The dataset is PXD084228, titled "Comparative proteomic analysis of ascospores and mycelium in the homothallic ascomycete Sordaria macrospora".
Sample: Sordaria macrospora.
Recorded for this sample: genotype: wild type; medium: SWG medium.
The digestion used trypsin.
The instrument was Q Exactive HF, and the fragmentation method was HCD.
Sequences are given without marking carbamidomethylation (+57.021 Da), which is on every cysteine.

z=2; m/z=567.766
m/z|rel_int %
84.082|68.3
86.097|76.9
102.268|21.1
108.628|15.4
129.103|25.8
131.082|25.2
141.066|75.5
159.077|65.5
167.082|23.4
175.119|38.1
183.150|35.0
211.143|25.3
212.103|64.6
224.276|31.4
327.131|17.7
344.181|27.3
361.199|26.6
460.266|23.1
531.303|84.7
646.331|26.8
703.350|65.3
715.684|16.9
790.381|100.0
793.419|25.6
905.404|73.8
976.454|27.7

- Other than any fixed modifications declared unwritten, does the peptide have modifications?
  Yes. Modification entry: deamidation on N7.

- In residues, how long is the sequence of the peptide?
  It contains 11 residues.

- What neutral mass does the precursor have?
  A neutral mass of 1133.517 Da follows from (m/z − 1.00728) × 2.

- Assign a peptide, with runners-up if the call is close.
  GTADSGN[+0.9840]AVWR (99%)

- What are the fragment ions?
  175.119 = y1 +R, 361.199 = y2 +W, 460.266 = y3 +V, 531.303 = y4 +A, 646.331 = y5 +N[+0.9840], 703.350 = y6 +G, 790.381 = y7 +S, 905.404 = y8 +D, 976.454 = y9 +A, 159.077 = b2 +GT, 141.066 = b2-H2O, 212.103 = b3-H2O, 327.131 = b4-H2O, 131.082 = a2

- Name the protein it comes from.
  CENP-V/GFA domain-containing protein (SMACR_06573, A0A8S8ZSD7), residues 63 to 73.

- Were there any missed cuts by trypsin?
  No missed sites.

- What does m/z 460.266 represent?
  The identity of the m/z 460.266 peak is y3: the last 3 residues (VWR), charge 1+.

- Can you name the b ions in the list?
  b2.